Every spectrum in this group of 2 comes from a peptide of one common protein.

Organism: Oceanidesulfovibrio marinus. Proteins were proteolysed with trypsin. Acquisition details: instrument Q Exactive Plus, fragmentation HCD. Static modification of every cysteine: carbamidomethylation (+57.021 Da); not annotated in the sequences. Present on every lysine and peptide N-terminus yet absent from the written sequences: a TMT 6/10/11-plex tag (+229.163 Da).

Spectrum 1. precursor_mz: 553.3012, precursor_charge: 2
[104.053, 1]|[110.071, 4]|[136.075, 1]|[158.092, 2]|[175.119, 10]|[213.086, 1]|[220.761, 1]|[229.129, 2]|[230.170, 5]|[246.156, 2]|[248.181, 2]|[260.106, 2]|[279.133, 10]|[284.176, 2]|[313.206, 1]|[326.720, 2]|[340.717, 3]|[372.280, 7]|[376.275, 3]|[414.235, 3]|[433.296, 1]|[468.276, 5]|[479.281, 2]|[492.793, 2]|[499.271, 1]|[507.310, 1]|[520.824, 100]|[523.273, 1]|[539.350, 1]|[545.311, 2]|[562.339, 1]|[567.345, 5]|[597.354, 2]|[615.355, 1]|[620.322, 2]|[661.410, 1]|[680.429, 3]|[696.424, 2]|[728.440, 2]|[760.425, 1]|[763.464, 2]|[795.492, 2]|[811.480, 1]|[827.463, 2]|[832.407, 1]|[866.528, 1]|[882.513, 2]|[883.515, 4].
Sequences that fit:
1) THVIM(ox)PY, probability 95%
Assignments:
- y2, 279.133
- b2, 468.276
- b3, 567.345
- intact tag, 230.170
- imm. H, 110.071
- b4, 680.429
- b5(2+), 414.235
- b4(2+), 340.717
- b5-CH4SO, 763.464
- b5, 827.463
- imm. Y, 136.075
- a3, 539.350
- imm. M, 104.053

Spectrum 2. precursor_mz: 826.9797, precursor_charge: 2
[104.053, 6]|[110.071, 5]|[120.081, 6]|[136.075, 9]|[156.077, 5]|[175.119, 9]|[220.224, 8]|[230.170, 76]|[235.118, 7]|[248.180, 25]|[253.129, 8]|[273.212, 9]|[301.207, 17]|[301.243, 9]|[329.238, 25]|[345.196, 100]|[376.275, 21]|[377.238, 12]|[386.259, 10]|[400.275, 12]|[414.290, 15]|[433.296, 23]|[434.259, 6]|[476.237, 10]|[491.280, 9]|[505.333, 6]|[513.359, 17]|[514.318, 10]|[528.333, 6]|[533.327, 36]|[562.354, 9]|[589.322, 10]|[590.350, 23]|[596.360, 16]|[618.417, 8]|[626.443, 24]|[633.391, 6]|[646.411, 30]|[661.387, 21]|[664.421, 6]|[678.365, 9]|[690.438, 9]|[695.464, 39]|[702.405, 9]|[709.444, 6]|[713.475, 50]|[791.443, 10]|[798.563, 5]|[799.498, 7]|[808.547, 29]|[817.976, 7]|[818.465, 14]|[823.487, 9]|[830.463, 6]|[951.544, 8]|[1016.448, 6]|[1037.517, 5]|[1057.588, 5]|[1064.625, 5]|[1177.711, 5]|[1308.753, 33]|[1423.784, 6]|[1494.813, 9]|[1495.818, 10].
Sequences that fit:
1) N(deam)MLLQNLYGK, probability 99%
Assignments:
- b1, 345.196
- intact tag, 230.170
- y9, 1308.753
- y2, 433.296
- y1, 376.275
- y3, 596.360
- precursor-NH3(2+), 818.465
- b2, 476.237
- b3, 589.322
- b4, 702.405
- imm. Y, 136.075
- y5, 823.487
- y6, 951.544
- precursor-H2O(2+), 817.976
- b5, 830.463
- y4, 709.444
- imm. M, 104.053
- b7, 1057.588
- y7, 1064.625
- y8, 1177.711

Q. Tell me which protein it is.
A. Adenylosuccinate synthetase (purA, A0ABX6NJT5).

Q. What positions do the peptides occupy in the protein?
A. THVIMPY (104-110), NMLLQNLYGK (171-180).

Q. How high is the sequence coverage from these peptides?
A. The coverage comes to 17 of 427 residues, or 4%.